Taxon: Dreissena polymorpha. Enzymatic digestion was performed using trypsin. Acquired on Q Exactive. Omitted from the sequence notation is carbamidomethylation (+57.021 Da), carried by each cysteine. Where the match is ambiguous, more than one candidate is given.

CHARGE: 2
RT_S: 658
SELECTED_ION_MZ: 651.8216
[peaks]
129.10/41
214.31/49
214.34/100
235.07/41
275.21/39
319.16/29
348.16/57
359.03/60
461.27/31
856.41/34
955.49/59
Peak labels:
mz,ion
129.10,y1-H2O
235.07,b2
275.21,y2
348.16,b3
461.27,y4
856.41,y7
955.49,y8
Sequence: M[Oxidation]SIVEEHGEKK (0.99)
Modified residues: oxidation on M1
Formula: C54H91N15O20S